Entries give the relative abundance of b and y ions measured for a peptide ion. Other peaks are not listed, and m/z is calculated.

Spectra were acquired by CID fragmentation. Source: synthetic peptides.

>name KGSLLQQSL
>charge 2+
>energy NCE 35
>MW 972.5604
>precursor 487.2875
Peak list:
219.134 <0.348> "y2"
347.193 <0.217> "y3"
378.224 <0.043> "b7²⁺"
386.240 <0.130> "b4"
421.740 <1.000> "b8²⁺"
475.251 <0.696> "y4"
499.324 <0.348> "b5"
588.335 <0.087> "y5"
627.382 <0.478> "b6"
755.441 <0.739> "b7"
842.473 <0.522> "b8"

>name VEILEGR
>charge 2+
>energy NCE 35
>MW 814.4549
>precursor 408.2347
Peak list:
175.119 <0.020> "y1"
229.118 <0.590> "b2"
232.140 <0.070> "y2"
294.179 <0.080> "y5²⁺"
342.202 <0.190> "b3"
358.701 <0.010> "y6²⁺"
361.183 <0.130> "y3"
455.286 <0.050> "b4"
474.267 <0.350> "y4"
584.329 <0.030> "b5"
587.351 <1.000> "y5"
716.394 <0.050> "y6"

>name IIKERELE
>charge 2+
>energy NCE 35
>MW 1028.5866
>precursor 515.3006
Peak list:
227.175 <0.120> "b2"
242.660 <0.010> "b4²⁺"
261.145 <0.030> "y2"
338.169 <0.010> "y5²⁺"
355.270 <0.010> "b3"
385.232 <0.050> "b6²⁺"
402.217 <1.000> "y6²⁺"
441.774 <0.180> "b7²⁺"
458.759 <0.360> "y7²⁺"
484.313 <0.110> "b4"
546.288 <0.100> "y4"
640.414 <0.020> "b5"
675.331 <0.350> "y5"
769.457 <0.100> "b6"
803.426 <0.720> "y6"
882.541 <0.050> "b7"
916.510 <0.030> "y7"

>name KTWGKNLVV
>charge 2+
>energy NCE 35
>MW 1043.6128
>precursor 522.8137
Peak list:
217.155 <0.040> "y2"
230.150 <0.070> "b2"
408.242 <0.020> "y7²⁺"
414.740 <0.050> "b7²⁺"
416.229 <0.080> "b3"
458.766 <0.010> "y8²⁺"
464.274 <1.000> "b8²⁺"
473.251 <0.110> "b4"
572.377 <0.010> "y5"
601.346 <0.090> "b5"
629.398 <0.050> "y6"
715.389 <0.020> "b6"
815.477 <0.140> "y7"
828.473 <0.090> "b7"
916.525 <0.230> "y8"
927.541 <0.030> "b8"

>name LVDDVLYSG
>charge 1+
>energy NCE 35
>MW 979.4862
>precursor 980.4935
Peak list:
328.187 <0.030> "b3"
439.219 <0.040> "y4"
443.214 <0.120> "b4"
538.287 <0.070> "y5"
542.282 <0.130> "b5"
653.314 <0.030> "y6"
655.366 <0.410> "b6"
768.341 <0.050> "y7"
818.429 <1.000> "b7"
867.409 <0.020> "y8"
905.461 <0.660> "b8"

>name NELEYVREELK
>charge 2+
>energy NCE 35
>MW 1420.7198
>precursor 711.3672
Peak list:
244.093 <0.138> "b2"
260.197 <0.255> "y2"
357.177 <0.234> "b3"
389.239 <0.043> "y3"
468.761 <0.064> "y7²⁺"
486.219 <0.106> "b4"
518.282 <0.064> "y4"
533.282 <0.043> "y8²⁺"
581.772 <0.032> "b9²⁺"
589.824 <0.862> "y9²⁺"
638.314 <0.021> "b10²⁺"
649.283 <0.064> "b5"
654.346 <0.128> "y10²⁺"
674.383 <0.287> "y5"
748.351 <0.021> "b6"
773.452 <0.234> "y6"
904.452 <0.085> "b7"
936.515 <0.532> "y7"
1033.495 <0.192> "b8"
1065.557 <0.489> "y8"
1162.537 <1.000> "b9"
1178.642 <0.266> "y9"
1275.622 <0.542> "b10"

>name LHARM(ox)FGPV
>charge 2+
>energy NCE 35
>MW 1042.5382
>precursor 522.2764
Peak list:
215.139 <0.200> "y2"
251.150 <0.480> "b2"
272.160 <0.070> "y3"
313.166 <0.020> "b5²⁺"
322.187 <0.120> "b3"
386.700 <0.060> "b6²⁺"
415.211 <0.190> "b7²⁺"
419.229 <0.030> "y4"
463.737 <0.480> "b8²⁺"
465.734 <0.810> "y8²⁺"
478.288 <0.090> "b4"
566.264 <0.020> "y5"
625.324 <0.040> "b5"
722.365 <0.170> "y6"
772.392 <0.180> "b6"
793.403 <1.000> "y7"
829.414 <0.370> "b7"
926.466 <0.020> "b8"
930.461 <0.010> "y8"

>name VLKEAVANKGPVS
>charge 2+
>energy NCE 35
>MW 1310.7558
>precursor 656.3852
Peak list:
213.160 <0.020> "b2"
302.171 <0.040> "y3"
341.255 <0.060> "b3"
356.224 <0.010> "b7²⁺"
359.193 <0.060> "y4"
413.245 <0.030> "b8²⁺"
470.297 <0.240> "b4"
477.293 <0.020> "b9²⁺"
486.261 <0.020> "y10²⁺"
487.287 <0.100> "y5"
541.334 <0.270> "b5"
550.309 <0.790> "y11²⁺"
554.330 <0.140> "b11²⁺"
601.330 <0.210> "y6"
603.864 <1.000> "b12²⁺"
606.851 <0.130> "y12²⁺"
640.403 <0.410> "b6"
672.367 <0.380> "y7"
711.440 <0.190> "b7"
771.436 <0.300> "y8"
825.483 <0.120> "b8"
842.473 <0.370> "y9"
953.578 <0.210> "b9"
971.516 <0.370> "y10"
1010.599 <0.090> "b10"
1099.611 <0.070> "y11"
1107.652 <0.020> "b11"

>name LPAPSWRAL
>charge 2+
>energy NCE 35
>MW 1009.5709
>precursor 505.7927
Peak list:
211.144 <0.210> "b2"
282.181 <0.220> "b3"
316.679 <0.010> "y5²⁺"
359.240 <0.020> "y3"
365.206 <0.500> "y6²⁺"
400.724 <0.290> "y7²⁺"
404.727 <0.020> "b7²⁺"
440.245 <0.080> "b8²⁺"
449.251 <0.870> "y8²⁺"
545.319 <0.050> "y4"
632.352 <0.120> "y5"
729.404 <1.000> "y6"
800.441 <0.390> "y7"
897.494 <0.060> "y8"

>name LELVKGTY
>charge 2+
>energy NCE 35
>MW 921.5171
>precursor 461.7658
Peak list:
182.081 <0.080> "y1"
243.134 <0.550> "b2"
283.129 <0.010> "y2"
340.150 <0.030> "y3"
340.703 <0.020> "y6²⁺"
356.218 <0.100> "b3"
371.229 <0.020> "b7²⁺"
405.224 <0.020> "y7²⁺"
455.286 <0.030> "b4"
468.245 <0.070> "y4"
567.314 <0.200> "y5"
583.381 <0.010> "b5"
680.398 <1.000> "y6"
741.451 <0.110> "b7"
809.440 <0.050> "y7"

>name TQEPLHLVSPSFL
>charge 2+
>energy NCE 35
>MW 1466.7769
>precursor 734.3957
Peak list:
230.114 <0.030> "b2"
279.170 <0.070> "y2"
359.156 <0.060> "b3"
366.202 <0.020> "y3"
463.255 <0.570> "y4"
550.287 <0.640> "y5"
551.798 <0.170> "b10²⁺"
555.321 <0.010> "y10²⁺"
569.293 <0.030> "b5"
595.314 <0.080> "b11²⁺"
619.843 <0.100> "y11²⁺"
649.356 <0.040> "y6"
668.848 <1.000> "b12²⁺"
683.872 <0.020> "y12²⁺"
706.352 <0.090> "b6"
762.440 <0.030> "y7"
819.436 <0.070> "b7"
899.499 <0.040> "y8"
918.504 <0.960> "b8"
1005.536 <0.830> "b9"
1109.635 <0.190> "y10"
1189.621 <0.110> "b11"
1238.678 <0.130> "y11"

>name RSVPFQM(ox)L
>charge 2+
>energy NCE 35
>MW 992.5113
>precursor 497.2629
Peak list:
244.140 <0.020> "b2"
279.137 <0.210> "y2"
343.209 <0.850> "b3"
358.198 <0.050> "b6²⁺"
407.196 <0.060> "y3"
431.716 <1.000> "b7²⁺"
440.262 <0.040> "b4"
554.264 <0.010> "y4"
587.330 <0.090> "b5"
651.317 <0.780> "y5"
715.389 <0.330> "b6"
750.385 <0.020> "y6"
862.424 <0.090> "b7"

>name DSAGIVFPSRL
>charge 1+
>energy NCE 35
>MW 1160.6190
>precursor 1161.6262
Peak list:
472.288 <0.020> "y4"
619.356 <0.020> "y5"
888.530 <0.010> "y8"
959.567 <0.020> "y9"
1030.532 <0.070> "b10"
1046.599 <1.000> "y10"

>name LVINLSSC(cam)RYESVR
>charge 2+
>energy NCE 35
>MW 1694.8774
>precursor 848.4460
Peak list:
274.187 <0.035> "y2"
326.244 <0.070> "b3"
361.219 <0.744> "y3"
440.287 <0.174> "b4"
485.232 <0.023> "y7²⁺"
490.262 <0.140> "y4"
522.287 <0.012> "b9²⁺"
528.748 <0.081> "y8²⁺"
553.371 <0.128> "b5"
572.264 <0.140> "y9²⁺"
603.819 <0.035> "b10²⁺"
628.806 <0.279> "y10²⁺"
640.403 <0.058> "b6"
653.325 <0.419> "y5"
668.340 <0.093> "b11²⁺"
685.828 <0.186> "y11²⁺"
727.435 <0.070> "b7"
742.370 <0.360> "y12²⁺"
761.390 <0.047> "b13²⁺"
791.904 <0.349> "y13²⁺"
809.426 <0.140> "y6"
969.457 <0.081> "y7"
1043.567 <0.267> "b9"
1056.489 <0.058> "y8"
1143.521 <0.081> "y9"
1206.630 <0.105> "b10"
1256.605 <0.047> "y10"
1335.673 <1.000> "b11"
1370.648 <0.035> "y11"
1422.705 <0.186> "b12"
1483.732 <0.012> "y12"
1521.773 <0.593> "b13"